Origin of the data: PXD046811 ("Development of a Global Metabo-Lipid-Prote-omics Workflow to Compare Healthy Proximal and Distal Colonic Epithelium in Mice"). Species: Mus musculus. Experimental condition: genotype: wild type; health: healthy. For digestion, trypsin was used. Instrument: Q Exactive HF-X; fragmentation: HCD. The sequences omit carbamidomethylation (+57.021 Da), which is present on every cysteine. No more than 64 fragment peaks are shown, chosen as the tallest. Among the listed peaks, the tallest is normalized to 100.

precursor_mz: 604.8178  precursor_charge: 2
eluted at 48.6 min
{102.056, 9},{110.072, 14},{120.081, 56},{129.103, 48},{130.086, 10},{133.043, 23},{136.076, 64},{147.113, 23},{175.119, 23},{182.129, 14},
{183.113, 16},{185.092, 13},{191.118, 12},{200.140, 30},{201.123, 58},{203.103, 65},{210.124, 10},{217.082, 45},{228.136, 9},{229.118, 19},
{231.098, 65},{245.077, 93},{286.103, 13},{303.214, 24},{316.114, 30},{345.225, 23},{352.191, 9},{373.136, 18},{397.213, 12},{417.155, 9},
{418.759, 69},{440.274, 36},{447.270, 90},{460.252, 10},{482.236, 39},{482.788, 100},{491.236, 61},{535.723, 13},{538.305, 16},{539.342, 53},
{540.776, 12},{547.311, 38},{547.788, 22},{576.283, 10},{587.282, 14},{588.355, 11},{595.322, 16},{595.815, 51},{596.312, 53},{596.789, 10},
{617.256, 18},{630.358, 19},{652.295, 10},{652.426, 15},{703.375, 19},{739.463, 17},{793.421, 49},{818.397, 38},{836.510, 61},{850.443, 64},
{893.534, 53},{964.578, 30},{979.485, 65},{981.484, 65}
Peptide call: QVSTYQEVVR
Confidence: probable
Lower-ranked matches: none
Elemental formula: C52H85N15O18 | Calculated monoisotopic mass: 1207.6197 Da | Mass error: +1.1 ppm | Explained intensity: 19% | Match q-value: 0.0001 | Protein: Epsilon-sarcoglycan (Sgce, O70258) | Observed mass: 1207.621 Da
Peak labels: E immonium (102.056) | Y immonium (136.076) | y1 (175.119) | a2 (200.140) | b2-H2O (210.124) | b2 (228.136) | y6^2+ (397.213) | p-H2O^2+ (595.815) | p-NH3^2+ (596.312) | y5 (630.358) | y6 (793.421) | y8 (981.484)
Apparently also in the isolation window: TEEGPTLSYGR/2 at m/z 605.29, with b2 (231.098) | y4 (482.236) | y5 (595.322) | y8 (850.443) | y9 (979.485)